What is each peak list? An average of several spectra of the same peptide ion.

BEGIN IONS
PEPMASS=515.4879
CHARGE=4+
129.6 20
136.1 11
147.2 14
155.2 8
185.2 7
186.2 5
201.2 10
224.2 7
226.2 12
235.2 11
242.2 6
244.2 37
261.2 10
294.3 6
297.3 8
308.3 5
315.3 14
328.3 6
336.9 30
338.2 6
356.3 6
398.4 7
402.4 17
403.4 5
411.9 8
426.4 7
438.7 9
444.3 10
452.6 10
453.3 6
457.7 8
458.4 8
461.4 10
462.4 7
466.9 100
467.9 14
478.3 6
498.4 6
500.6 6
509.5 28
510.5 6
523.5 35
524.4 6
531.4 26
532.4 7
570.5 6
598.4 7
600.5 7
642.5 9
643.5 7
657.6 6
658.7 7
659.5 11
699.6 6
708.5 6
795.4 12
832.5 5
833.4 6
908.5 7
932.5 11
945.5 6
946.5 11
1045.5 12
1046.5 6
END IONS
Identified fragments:
147.2: y1
244.2: y2
315.3: y3
444.3: y4
531.4: y5
659.5: y6
235.2: b2
478.3: b4
308.3: b5++
336.9: b6++
402.4: b7++
932.5: b8
466.9: b8++
1045.5: b9
523.5: b9++
600.5: b11++
908.5: b17++
226.2: y2-H2O
297.3: y3-H2O
426.4: y4-H2O
532.4: y5 iso1
1046.5: b9 iso1
ID: HPENHGMEIPGSNQSEAPK (firm, 99%)
Bond coverage: 14 of 18; Residues whose order the peaks leave open: H1-P2, E3-N4, P10-G11, S12-N13

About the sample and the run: Biological source: Zea mays. Tandem mass spectra were obtained by HCD. MS2 resolution: low (0.5 m/z tolerance).